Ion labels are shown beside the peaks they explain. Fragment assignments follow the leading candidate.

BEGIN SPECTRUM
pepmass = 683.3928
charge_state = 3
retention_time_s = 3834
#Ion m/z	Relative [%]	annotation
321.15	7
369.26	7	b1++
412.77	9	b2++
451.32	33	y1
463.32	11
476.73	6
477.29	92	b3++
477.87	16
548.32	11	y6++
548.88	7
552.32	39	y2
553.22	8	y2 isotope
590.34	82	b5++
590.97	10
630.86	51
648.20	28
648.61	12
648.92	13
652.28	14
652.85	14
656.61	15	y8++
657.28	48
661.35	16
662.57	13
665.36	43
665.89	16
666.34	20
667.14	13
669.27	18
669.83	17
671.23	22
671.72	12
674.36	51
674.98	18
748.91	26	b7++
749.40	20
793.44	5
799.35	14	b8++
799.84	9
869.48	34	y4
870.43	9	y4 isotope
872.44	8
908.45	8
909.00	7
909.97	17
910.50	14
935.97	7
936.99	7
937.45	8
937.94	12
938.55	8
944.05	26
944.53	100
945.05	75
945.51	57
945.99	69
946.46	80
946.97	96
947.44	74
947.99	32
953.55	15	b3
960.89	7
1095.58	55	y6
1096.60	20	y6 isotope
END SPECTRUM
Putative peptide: (+304.21)-K(+304.21)SEPEWMTK(+304.21)
Certainty: secure, 99%
Competing matches: none found
PTMs: a TMTpro tag on the N-terminus, a TMTpro tag on K1 and a TMTpro tag on K9
Chemical formula: C74[13C]21H153N15[15N]6O25S
Precursor error: -1.4 ppm
Bonds covered: 6 of 8
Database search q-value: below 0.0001
From protein: Iron-sulfur cluster assembly protein SufB (KY5_1846c, A0A291Q605)
Protein's organism: Streptomyces formicae
Measured neutral mass: 2047.157 Da
Residues whose order the peaks leave open: P4-E5, W6-M7

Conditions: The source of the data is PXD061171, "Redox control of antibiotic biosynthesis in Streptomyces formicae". The sample was sourced from Streptomyces formicae. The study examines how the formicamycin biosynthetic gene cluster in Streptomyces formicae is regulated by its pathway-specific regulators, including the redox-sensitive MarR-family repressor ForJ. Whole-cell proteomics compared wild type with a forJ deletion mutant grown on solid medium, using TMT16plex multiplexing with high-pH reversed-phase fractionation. Digestion enzyme: trypsin. Instrument and fragmentation method: Orbitrap Eclipse, CID. Low-resolution MS/MS; allow 0.5 m/z on fragment masses.